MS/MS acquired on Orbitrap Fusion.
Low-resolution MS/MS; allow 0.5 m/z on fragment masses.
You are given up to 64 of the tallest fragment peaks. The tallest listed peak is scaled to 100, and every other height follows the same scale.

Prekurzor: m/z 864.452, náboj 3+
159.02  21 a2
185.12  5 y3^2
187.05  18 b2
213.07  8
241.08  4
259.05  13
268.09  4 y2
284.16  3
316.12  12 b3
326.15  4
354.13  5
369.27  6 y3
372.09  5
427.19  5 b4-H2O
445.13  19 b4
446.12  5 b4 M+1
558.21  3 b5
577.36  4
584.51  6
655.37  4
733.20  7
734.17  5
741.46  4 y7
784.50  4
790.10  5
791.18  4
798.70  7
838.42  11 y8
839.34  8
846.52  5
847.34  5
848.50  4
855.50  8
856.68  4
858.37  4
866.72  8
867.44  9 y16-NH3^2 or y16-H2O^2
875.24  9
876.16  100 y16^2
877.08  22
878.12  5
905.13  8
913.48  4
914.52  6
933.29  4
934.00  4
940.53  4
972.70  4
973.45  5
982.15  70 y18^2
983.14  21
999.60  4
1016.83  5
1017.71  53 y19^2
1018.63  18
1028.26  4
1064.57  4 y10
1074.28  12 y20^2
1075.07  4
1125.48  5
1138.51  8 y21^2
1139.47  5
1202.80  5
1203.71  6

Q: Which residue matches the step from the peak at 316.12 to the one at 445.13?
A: A difference of 129.01 is observed; it matches glutamate (E), residue mass 129.04.

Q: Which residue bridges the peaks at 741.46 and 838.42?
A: They sit 96.96 apart, and that matches proline (P) (residue mass 97.05).

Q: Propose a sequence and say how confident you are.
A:
#1 SVEEIAPDPSEAK(+8.01)R(+10.01)PEPPSTSTLK(+8.01) (confident, 99%)

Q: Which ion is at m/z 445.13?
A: For m/z 445.13, the assignment is b4: the first 4 residues (SVEE), charge 1+.

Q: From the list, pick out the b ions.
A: b2, b3, b4 and b5.